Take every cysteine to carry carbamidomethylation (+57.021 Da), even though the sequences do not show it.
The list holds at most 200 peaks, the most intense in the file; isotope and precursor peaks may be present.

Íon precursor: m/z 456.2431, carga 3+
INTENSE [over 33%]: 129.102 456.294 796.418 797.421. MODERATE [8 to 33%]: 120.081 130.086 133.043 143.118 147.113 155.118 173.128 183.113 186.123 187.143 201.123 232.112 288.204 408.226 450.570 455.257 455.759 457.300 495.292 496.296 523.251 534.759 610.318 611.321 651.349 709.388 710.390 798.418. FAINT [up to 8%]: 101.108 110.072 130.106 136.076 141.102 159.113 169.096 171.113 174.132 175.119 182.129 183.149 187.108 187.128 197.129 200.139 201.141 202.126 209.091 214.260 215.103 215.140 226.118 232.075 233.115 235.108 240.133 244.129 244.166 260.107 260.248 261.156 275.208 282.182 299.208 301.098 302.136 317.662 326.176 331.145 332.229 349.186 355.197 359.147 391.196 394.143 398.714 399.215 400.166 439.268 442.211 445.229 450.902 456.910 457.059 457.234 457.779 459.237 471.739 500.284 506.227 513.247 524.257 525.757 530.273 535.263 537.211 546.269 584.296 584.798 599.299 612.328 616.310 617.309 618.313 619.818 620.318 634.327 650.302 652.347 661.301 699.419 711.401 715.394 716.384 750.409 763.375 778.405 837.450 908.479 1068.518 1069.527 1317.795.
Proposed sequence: KAVCASVKDFNK (0.99)
Elemental formula: C59H99N17O18S; Theoretical neutral mass: 1365.7075 Da; Mass error: -0.0 ppm; Taxon: Homo sapiens; Neutral mass: 1365.707 Da; Order not fixed by the main ion series: none
Marked peaks:
y1-H2O 129.10
y1 147.11
y1-NH3 130.09
y4 523.25
imm. C(cam) 133.04
y9++ 534.76
imm. F 120.08
y5 651.35
p-NH3+++ 450.57
y3 408.23
b2-NH3 183.11
y7 837.45
y8 908.48
b3-NH3 282.18
y9++ isotope 535.26
y11++ 619.82
y9 1068.52
b6 617.31
internal-AVC 331.15
y10++ 584.30
y10++ isotope 584.80
y11++ isotope 620.32
a1 101.11
y1-H2O isotope 130.11
b9-NH3++ 471.74
b7 716.38
y2 261.16
b5 530.27
b4-NH3 442.21
b6-H2O 599.30
y5-NH3 634.33
y6 750.41
y9-H2O++ 525.76
b3 299.21
b6 isotope 618.31
y5 isotope 652.35
b2 200.14
y4 isotope 524.26
b2-H2O 182.13
y9 isotope 1069.53
b5-NH3 513.25
b3-H2O++ 141.10
y3-NH3 391.20
p-NH3+++ isotope 450.90
y4-NH3 506.23
y5-NH3++ 317.66
b4 459.24
y5++ 326.18
y2-NH3 244.13

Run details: Organism(s): Homo sapiens. Recorded for this sample: material: ejaculated spermatozoa. Cleavage enzyme: trypsin. Fragmentation was done with HCD.